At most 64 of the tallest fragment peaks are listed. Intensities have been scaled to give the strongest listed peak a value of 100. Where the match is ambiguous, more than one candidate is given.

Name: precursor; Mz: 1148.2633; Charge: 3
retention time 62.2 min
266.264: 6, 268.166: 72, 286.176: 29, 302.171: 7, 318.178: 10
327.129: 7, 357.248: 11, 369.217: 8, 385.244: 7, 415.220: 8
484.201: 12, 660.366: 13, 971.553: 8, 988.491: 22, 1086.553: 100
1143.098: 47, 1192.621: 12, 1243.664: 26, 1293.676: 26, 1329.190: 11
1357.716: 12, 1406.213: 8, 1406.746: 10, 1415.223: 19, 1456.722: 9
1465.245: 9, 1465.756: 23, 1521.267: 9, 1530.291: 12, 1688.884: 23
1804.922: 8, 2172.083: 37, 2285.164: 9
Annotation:
| m/z | ion |
|---|---|
| 268.166 | b3-H2O |
| 286.176 | b3 |
| 302.171 | internal-TTV |
| 318.178 | y3 |
| 357.248 | a4 |
| 385.244 | b4 |
| 415.220 | internal-SVVE |
| 484.201 | internal-PVGDD |
| 660.366 | y6 |
| 971.553 | y9 |
| 988.491 | y18++ |
| 1086.553 | y20++ |
| 1143.098 | y21++ |
| 1192.621 | y22++ |
| 1293.676 | y24++ |
| 1329.190 | y25++ |
| 1357.716 | y26++ |
| 1406.213 | y27-NH3++ |
| 1456.722 | y28-NH3++ |
| 1465.245 | y28++ |
| 1465.756 | y28++ M+1 |
| 1521.267 | y29-NH3++ |
| 1688.884 | y15 |
| 2172.083 | y20 |
| 2285.164 | y21 |
Top candidate: VSVVETNGATTVLPVGDDGEFDRLPTLTQLNGK
Confidence in the match: good, 90%
Modifications: none; Elemental formula: C149H244N40O53; Monoisotopic mass: 3441.7627 Da; Protein: DUF2987 domain-containing protein (CCNA_02338, A0A0H3C8T8); Protein positions: 74-106

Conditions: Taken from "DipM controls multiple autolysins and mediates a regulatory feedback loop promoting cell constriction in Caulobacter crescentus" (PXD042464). The sample was sourced from Caulobacter vibrioides. Recorded for this sample: strain: NA1000 derivative; material: cells; extract: anti-FLAG co-immunoprecipitation after formaldehyde crosslinking. Digestion enzyme: trypsin. Tandem mass spectra were obtained on Q Exactive Plus by means of HCD fragmentation.